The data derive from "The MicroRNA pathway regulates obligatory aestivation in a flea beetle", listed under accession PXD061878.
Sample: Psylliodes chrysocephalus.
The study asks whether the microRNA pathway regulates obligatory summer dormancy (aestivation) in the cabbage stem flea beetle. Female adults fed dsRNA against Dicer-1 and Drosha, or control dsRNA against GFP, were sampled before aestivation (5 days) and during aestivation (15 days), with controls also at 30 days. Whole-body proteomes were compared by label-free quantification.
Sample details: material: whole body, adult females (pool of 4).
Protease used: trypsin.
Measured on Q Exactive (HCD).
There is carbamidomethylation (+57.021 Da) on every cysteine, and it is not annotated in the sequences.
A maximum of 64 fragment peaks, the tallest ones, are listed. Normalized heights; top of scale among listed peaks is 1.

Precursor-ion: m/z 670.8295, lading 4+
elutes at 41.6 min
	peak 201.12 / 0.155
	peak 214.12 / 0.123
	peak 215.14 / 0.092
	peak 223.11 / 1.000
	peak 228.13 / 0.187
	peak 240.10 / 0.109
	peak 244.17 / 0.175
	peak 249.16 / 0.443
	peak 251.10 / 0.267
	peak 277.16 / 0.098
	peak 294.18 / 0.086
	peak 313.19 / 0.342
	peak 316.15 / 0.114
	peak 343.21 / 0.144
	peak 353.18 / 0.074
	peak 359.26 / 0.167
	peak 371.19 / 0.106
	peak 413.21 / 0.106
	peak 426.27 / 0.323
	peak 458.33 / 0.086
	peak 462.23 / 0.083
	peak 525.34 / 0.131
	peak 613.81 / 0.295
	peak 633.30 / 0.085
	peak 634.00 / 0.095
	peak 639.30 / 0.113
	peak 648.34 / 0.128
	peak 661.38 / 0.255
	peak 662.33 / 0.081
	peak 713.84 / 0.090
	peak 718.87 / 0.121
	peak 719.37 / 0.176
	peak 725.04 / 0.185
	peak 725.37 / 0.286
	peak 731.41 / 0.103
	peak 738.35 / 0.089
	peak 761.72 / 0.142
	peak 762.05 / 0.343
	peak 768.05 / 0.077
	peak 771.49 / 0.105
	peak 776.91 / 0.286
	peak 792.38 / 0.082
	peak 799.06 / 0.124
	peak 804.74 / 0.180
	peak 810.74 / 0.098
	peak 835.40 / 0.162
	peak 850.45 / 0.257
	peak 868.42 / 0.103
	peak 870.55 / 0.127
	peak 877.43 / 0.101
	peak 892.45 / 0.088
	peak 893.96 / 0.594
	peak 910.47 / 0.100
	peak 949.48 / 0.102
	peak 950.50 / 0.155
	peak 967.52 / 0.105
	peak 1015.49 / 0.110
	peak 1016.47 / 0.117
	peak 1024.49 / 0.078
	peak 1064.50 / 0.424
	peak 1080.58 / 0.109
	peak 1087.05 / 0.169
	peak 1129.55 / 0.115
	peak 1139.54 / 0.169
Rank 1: SYEQGSEISFGCHRPGYILINPR [0.85]
Mods: only the fixed ones; Chemical formula: C118H178N34O36S; Theoretical neutral mass: 2679.2864 Da; Error: +0.9 ppm; Share of listed intensity explained: 32%; Bond coverage: 6 of 22; Protein match: Uncharacterized protein (PSYICH_LOCUS8387, A0A9P0D1C8); Protein positions: 1263-1285; Precursor neutral mass: 2679.289 Da; Order taken from the database: S1-Y2, E3-Q4, G5-E7, G11-R23
Peak labels: [(223.11, "a2"), (893.96, "y15^2"), (725.37, "y19^3 13C"), (776.91, "y13^2"), (251.10, "b2"), (850.45, "y14^2"), (725.04, "y19^3"), (1139.54, "b20-17^2"), (1087.05, "y19^2"), (950.50, "y16^2"), (810.74, "y21^3"), (634.00, "y16^3")]